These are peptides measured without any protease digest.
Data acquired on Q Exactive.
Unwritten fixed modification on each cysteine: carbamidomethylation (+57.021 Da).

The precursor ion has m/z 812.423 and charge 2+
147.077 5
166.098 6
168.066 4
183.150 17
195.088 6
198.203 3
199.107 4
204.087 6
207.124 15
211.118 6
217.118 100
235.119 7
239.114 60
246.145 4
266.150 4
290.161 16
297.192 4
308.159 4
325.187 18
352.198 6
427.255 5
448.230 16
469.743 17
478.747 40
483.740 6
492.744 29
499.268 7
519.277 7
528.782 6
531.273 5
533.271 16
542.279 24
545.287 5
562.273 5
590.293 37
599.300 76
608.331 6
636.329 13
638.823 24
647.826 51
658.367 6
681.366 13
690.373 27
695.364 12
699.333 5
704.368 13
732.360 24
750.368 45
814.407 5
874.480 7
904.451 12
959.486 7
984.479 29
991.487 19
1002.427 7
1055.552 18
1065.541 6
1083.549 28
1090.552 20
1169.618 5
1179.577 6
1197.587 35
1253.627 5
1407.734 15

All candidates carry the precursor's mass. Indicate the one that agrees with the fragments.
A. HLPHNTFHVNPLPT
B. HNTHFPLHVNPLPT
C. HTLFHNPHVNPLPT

C
Matched b and y ions: 12 for A, 11 for B and 17 for C.

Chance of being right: 0.99
Annotation:
199.107	y2-H2O
207.124	int. PH-CO
211.118	a2
217.118	y2
235.119	int. PH
239.114	b2
325.187	int. NPL
352.198	b3
427.255	y4
448.230	int. NPHV
483.740	b8-H2O^2
492.744	b8^2
499.268	b4
533.271	b9-H2O^2
542.279	b9^2
545.287	int. PHVNP
590.293	b10-H2O^2
599.300	b10^2
608.331	a5
636.329	b5
638.823	b11-H2O^2
647.826	b11^2
658.367	int. PHVNPL
695.364	b12-H2O^2
704.368	b12^2
732.360	b6-H2O
750.368	b6
874.480	y8
984.479	b8
1055.552	a9
1065.541	b9-H2O
1083.549	b9
1179.577	b10-H2O
1197.587	b10
1407.734	b12